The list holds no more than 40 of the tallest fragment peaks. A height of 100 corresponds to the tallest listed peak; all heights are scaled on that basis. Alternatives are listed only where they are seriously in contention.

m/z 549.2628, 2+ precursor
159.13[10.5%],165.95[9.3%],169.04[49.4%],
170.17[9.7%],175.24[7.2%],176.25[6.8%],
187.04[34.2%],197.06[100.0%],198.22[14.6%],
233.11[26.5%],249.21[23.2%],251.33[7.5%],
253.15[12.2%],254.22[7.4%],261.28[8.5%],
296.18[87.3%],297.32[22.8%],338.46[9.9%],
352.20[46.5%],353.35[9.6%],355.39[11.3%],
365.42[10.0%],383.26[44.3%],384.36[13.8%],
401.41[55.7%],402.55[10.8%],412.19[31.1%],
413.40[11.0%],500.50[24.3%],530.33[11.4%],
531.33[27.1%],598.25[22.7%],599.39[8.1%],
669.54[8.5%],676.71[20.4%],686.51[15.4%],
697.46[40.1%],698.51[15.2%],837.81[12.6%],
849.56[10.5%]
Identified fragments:
175.24  y1
401.41  y3
500.50  y4
686.51  y5
849.56  y6
249.21  b2
412.19  b3
598.25  b4
697.46  b5
669.54  y5-NH3 or a5
159.13  imm(W)
402.55  y3 iso1
599.39  b4 iso1
698.51  b5 iso1
Leading candidate: [Gln->pyro-Glu]-QHYWVPER, probability 99%
Modified residues: cyclisation to pyroglutamate on the N-terminus; Elemental formula: C52H68N14O13; Matched intensity: 31%; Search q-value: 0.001; Organism: Mus musculus; Neutral mass: 1096.511 Da

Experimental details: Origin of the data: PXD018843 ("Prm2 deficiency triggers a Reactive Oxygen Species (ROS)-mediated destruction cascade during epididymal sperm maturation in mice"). Material from Mus musculus was analysed. Proteins were subjected to digestion with trypsin. Instrument: LTQ Orbitrap Elite, CID. Expect fragment mass errors of up to 0.5 m/z.